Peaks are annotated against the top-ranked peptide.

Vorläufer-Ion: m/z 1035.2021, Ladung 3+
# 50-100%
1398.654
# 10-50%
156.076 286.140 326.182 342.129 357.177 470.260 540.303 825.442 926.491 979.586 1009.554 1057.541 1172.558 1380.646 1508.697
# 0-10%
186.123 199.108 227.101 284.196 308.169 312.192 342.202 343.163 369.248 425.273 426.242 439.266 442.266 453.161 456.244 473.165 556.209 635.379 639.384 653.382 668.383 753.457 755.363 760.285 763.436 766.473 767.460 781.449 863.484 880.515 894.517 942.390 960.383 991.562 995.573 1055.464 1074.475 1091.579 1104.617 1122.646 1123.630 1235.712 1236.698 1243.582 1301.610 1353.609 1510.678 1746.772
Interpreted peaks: 1398.654 [y12]; 286.140 [b3]; 926.491 [y8]; 540.303 [int. PTLLD]; 357.177 [int. VEQ]; 825.442 [y7]; 1009.554 [b10]; 326.182 [y2]; 1057.541 [y9]; 156.076 [y1]; 1172.558 [y10]; 342.129 [int. PED]; 1380.646 [y12-H2O]; 470.260 [b5]; 1508.697 [y13-H2O]; 653.382 [int. PTLLDL]; 781.449 [b8]; 1122.646 [b11]; 639.384 [y5]; 439.266 [y3]; 442.266 [a5]; 1301.610 [y11]; 308.169 [y2-H2O]; 763.436 [b8-H2O]; 199.108 [int. PT]; 342.202 [int. LLD]; 284.196 [int. IK(+42.01)]; 456.244 [int. DLLN]; 1235.712 [b12]; 1104.617 [b11-H2O]; 894.517 [b9]; 227.101 [int. PE]; 425.273 [int. PTLL]; 312.192 [int. PTL]; 343.163 [int. NVE]
Sequences that fit:
1. LGDLAPTLLDLLNVEQPEDMTGESLIK(+42.01)H, 90%
PTMs: acetylation on K27; Theoretical neutral mass: 3102.5795 Da; Mass error: +1.6 ppm; Intensity explained: 74%; Bond coverage: 17 of 27; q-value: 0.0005; Taxon: Staphylococcus aureus; Observed mass: 3102.584 Da

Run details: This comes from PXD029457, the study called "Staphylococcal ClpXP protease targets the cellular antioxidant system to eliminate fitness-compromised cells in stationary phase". Sample source (organism): Staphylococcus aureus. Enzyme used for proteolysis: trypsin. Instrument for these spectra: Orbitrap Fusion Lumos.